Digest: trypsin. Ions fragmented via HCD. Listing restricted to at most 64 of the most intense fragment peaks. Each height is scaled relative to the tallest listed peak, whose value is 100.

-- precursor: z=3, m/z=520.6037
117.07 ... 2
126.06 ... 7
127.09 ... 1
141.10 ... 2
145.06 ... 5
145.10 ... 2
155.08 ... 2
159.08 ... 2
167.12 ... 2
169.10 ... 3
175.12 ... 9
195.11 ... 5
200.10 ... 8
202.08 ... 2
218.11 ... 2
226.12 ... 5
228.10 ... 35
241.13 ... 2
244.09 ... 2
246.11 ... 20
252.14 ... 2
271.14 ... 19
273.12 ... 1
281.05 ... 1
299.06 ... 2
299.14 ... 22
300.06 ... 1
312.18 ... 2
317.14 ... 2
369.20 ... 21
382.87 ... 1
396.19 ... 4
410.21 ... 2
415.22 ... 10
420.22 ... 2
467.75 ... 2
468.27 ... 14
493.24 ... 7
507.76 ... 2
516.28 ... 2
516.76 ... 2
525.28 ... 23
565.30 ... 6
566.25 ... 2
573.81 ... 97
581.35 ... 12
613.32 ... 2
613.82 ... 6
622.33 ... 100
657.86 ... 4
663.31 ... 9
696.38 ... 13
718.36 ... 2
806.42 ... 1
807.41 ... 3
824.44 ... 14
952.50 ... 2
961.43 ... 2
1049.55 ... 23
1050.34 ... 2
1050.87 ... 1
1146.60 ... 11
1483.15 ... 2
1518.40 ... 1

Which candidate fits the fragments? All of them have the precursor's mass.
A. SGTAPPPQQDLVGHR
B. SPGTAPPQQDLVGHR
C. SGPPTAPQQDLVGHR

A
b and y ions with a match: 17 for A, 12 for B and 11 for C.

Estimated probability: 99%
Identified fragments:
* 175.12 = y1
* 312.18 = y2
* 369.20 = y3
* 468.27 = y4
* 581.35 = y5
* 696.38 = y6
* 824.44 = y7
* 952.50 = y8
* 1049.55 = y9
* 525.28 = y9²⁺
* 1146.60 = y10
* 573.81 = y10²⁺
* 622.33 = y11²⁺
* 657.86 = y12²⁺
* 145.06 = b2
* 246.11 = b3
* 317.14 = b4
* 806.42 = y7-H2O
* 807.41 = y7-NH3
* 467.75 = y8-H2O²⁺
* 516.28 = y9-H2O²⁺
* 516.76 = y9-NH3²⁺
* 565.30 = y10-NH3²⁺
* 613.32 = y11-H2O²⁺
* 613.82 = y11-NH3²⁺
* 228.10 = b3-H2O
* 299.14 = b4-H2O
* 396.19 = b5-H2O
* 493.24 = b6-H2O
* 718.36 = b8-H2O
* 961.43 = b10-H2O
* 117.07 = a2
* 218.11 = a3
* 141.10 = AP-CO internal
* 159.08 = GT internal
* 167.12 = PP-CO internal
* 169.10 = AP internal
* 195.11 = PP internal
* 226.12 = PQ internal
* 244.09 = QD internal
* 420.22 = PPPQ internal
* 566.25 = PPQQD internal
* 663.31 = PPPQQD internal